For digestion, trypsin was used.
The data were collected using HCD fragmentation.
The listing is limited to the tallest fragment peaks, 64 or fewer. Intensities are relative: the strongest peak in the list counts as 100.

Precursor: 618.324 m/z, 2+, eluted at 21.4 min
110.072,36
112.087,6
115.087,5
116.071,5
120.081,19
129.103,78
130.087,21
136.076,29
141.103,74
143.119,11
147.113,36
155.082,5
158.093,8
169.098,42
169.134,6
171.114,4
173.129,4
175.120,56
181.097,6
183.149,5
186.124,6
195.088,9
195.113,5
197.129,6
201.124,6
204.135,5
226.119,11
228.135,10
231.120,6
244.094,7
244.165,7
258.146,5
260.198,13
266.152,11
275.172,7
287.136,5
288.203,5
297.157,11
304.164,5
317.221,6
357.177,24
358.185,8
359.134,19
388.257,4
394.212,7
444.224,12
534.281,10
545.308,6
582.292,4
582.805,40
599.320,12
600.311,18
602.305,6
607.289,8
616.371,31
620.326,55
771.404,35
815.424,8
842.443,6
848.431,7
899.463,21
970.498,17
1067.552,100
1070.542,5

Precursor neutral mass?
Using (m/z − 1.00728) × 2, the mass is 1234.633 Da.

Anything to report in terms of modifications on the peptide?
None to report.

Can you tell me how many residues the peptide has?
The peptide is 13 residues long.

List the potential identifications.
APPAGAPEVAAER (0.99)

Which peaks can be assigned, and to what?
112.087: imm(R-NH3), 141.103: a2, 143.119: int(VA-CO), 158.093: y1-NH3, 169.098: b2, 171.114: int(VA), 175.120: y1, 195.113: int(PP), 226.119: int(PAG), 266.152: b3, 287.136: y2-NH3, 297.157: int(PAGA), 304.164: y2, 394.212: b5, 534.281: y11++, 545.308: y5, 582.805: y12++, 771.404: y7, 842.443: y8, 899.463: y9, 970.498: y10, 1067.552: y11

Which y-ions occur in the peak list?
y1, y2, y5, y7, y8, y9, y10, y11 and y12.